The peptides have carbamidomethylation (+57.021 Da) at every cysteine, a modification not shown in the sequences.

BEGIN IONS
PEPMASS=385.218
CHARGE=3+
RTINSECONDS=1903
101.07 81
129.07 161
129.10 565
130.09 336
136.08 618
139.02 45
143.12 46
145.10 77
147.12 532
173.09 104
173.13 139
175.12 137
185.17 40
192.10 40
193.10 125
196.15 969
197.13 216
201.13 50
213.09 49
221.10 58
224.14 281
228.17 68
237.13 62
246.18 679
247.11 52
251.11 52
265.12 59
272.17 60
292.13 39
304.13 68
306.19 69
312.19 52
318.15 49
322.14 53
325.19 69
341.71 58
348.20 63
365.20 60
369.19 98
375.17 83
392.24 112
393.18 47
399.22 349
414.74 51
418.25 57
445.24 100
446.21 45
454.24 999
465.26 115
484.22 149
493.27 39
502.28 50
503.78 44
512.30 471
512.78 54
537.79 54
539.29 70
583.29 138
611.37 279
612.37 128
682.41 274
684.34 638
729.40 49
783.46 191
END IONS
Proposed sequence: [Gln->pyro-Glu]-QITVDRPDVK
Confidence: 0.99
Mods: cyclisation to pyroglutamate on the N-terminus
Intensity explained: 25%
Bonds covered: 5 of 9
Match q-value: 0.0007
Protein match: ATP-dependent zinc metalloprotease FtsH (ftsH, A0A1D2KGM4)
Taxon: Brochothrix thermosphacta
Observed mass: 1152.632 Da
Peak annotations:
101.07  Imm-Q
129.10  y1-H2O
130.09  y1-NH3
147.12  y1
197.13  a2
228.17  y2-H2O
246.18  y2
365.20  y6^2
414.74  y7^2
465.26  y8^2
729.40  y6

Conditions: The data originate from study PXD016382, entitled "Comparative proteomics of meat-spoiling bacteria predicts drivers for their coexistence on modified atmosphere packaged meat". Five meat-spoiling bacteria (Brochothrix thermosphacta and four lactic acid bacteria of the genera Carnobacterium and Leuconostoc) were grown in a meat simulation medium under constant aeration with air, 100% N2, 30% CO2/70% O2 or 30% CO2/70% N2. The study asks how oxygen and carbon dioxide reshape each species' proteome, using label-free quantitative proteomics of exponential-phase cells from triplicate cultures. The sample: material: bacterial cells; medium: meat simulation medium; time: exponential growth phase. The protein sample was treated with trypsin for digestion. Run on Q Exactive HF-X, fragmented with HCD.